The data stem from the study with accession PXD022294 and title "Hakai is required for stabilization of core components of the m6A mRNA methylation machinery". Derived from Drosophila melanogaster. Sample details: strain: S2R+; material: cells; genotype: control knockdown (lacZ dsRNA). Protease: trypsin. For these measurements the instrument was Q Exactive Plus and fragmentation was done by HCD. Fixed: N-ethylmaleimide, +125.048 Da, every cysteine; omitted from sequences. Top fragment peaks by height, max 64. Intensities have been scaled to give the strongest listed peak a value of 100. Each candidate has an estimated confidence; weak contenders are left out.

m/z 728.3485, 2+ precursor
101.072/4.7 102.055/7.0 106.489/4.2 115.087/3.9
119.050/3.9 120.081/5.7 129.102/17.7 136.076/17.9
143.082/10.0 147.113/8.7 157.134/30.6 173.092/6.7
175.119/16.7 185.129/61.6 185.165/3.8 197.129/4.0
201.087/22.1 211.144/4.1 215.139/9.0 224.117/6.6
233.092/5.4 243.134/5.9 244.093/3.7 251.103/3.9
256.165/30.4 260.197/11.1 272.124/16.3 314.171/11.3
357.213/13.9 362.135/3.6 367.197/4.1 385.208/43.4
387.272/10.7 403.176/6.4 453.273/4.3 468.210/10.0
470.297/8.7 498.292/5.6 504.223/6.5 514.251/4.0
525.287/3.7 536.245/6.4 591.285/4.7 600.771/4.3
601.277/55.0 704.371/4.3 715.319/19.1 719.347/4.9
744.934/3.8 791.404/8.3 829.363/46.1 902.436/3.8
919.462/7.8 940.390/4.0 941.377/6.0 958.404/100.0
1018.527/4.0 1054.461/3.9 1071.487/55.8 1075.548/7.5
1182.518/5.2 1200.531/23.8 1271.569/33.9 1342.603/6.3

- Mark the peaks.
  175.12 [y1], 403.18 [y2], 504.22 [y3], 601.28 [y4], 715.32 [y5], 829.36 [y6], 958.40 [y7], 1071.49 [y8], 536.25 [y8^2], 1200.53 [y9], 600.77 [y9^2], 1271.57 [y10], 1342.60 [y11], 185.13 [b2], 256.17 [b3], 385.21 [b4], 498.29 [b5], 940.39 [y7-H2O], 941.38 [y7-NH3], 1054.46 [y8-NH3], 1182.52 [y9-H2O], 367.20 [b4-H2O], 157.13 [a2], 357.21 [a4], 470.30 [a5], 719.35 [prec-H2O^2], 115.09 [int AA-CO], 143.08 [int AA], 173.09 [int AE-CO], 201.09 [int AE], 215.14 [int EI-CO], 243.13 [int EI], 244.09 [int EN], 272.12 [int AAE], 314.17 [int AEI], 102.06 [E immonium]

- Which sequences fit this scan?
  LAAEIENNPTCR
Confidence: secure, 99%

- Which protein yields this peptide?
  Ataxin-2 homolog (Atx2, Q8SWR8), residues 234 to 245.

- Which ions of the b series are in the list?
  b2, b3, b4 and b5.